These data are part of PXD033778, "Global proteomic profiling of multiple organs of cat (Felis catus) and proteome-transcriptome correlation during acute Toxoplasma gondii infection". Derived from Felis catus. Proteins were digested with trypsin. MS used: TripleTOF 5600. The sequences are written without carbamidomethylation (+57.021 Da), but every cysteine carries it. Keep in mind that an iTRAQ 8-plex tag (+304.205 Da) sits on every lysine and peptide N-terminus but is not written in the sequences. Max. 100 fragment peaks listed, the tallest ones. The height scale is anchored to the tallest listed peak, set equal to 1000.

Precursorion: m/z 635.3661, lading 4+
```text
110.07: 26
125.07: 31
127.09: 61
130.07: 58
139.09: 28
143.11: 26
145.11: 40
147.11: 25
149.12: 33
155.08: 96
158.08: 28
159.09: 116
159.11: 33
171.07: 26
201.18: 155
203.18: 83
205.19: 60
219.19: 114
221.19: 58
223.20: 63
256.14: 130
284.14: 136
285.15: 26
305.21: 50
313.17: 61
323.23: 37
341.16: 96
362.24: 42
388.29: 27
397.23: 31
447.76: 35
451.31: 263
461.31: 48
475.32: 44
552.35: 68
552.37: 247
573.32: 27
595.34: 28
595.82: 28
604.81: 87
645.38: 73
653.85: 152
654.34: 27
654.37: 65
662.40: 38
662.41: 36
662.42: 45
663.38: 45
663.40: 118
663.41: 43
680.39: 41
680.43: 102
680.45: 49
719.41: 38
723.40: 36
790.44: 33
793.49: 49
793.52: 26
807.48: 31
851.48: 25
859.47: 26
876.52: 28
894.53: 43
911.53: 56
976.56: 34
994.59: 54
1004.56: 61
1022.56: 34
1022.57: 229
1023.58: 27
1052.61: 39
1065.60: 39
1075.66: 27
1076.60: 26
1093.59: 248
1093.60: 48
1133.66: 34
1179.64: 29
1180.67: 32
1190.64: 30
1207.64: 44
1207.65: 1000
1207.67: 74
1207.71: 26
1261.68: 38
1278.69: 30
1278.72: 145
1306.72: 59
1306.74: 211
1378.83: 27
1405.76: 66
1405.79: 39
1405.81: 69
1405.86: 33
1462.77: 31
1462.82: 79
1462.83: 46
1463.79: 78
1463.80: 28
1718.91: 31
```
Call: RQFASQANVVGPWIQTK
Confidence: 99%
Modifications: only the fixed ones
Calculated mass: 2537.4328 Da
Intensity explained: 52%
Protein match: Actinin alpha 4 (ACTN4, A0ABI8AA22)
Species: Felis catus
Peak identities: 127.09 = internal GP-28, 155.08 = internal GP, 159.09 = imm(W), 256.14 = internal PW-28, 284.14 = internal PW, 305.21 = whole tag, 341.16 = internal GPW, 397.23 = internal PWI, 447.76 = b5(2+), 451.31 = y1, 461.31 = b1, 552.37 = y2, 595.82 = b8-17(2+), 653.85 = b9(2+), 662.42 = y3-18, 663.40 = y3-17, 680.43 = y3, 719.41 = b3-17, 723.40 = b11-17(2+), 790.44 = b4-17, 793.52 = y4, 807.48 = b4, 1004.56 = b6-18, 1022.57 = b6, 1093.60 = b7, 1133.66 = y7, 1190.64 = b8-17, 1207.65 = b8, 1278.72 = a9, 1306.72 = b9, 1405.79 = b10, 1462.82 = b11